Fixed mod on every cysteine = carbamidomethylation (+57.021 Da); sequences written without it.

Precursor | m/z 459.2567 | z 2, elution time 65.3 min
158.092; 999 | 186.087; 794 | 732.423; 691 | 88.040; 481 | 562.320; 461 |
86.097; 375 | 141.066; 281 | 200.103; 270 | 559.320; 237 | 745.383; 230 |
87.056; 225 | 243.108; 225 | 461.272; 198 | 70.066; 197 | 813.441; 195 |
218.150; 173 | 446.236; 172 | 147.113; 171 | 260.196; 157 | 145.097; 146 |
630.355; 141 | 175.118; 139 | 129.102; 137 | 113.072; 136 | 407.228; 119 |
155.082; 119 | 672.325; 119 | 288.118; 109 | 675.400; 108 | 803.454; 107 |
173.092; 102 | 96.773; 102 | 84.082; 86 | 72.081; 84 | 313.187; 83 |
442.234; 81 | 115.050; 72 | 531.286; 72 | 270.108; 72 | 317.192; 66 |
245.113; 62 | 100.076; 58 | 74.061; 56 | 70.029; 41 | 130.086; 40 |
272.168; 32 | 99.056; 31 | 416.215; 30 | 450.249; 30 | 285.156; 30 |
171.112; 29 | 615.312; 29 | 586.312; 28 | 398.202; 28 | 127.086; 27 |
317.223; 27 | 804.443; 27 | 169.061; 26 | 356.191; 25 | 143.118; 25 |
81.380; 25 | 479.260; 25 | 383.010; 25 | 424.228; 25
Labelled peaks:
147.113: y1 +K
218.150: y2 +A
461.272: y5 +GSV
562.320: y6 +T
675.400: y7 +L
732.423: y8 +G
803.454: y9 +A
186.087: b2 +NA
243.108: b3 +G
356.191: b4 +L
129.102: y1-H2O
130.086: y1-NH3
169.061: b2-NH3
87.056: a1
158.092: a2
450.249: p-H2O^2
143.118: int(GL-CO)
171.112: int(GL)
72.081: imm(V)
74.061: imm(T)
84.082: imm(K-NH3)
86.097: imm(L/I)
Proposed sequence: NAGLTGSVAK
Confidence: high, 99%
Elemental formula: C38H68N12O14
Precursor error: +1.1 ppm
Share of listed intensity explained: 53%

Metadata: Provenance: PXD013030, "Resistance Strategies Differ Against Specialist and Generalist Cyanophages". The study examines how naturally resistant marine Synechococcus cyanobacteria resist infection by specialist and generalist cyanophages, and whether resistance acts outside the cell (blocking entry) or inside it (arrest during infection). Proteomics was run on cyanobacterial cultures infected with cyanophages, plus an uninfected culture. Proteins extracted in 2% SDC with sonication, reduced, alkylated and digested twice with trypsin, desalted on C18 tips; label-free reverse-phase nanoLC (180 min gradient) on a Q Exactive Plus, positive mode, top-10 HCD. Experimental condition: organism: Synechococcus; treatment: cyanophage infection. Digestion enzyme: trypsin. The peptide ions were fragmented by HCD.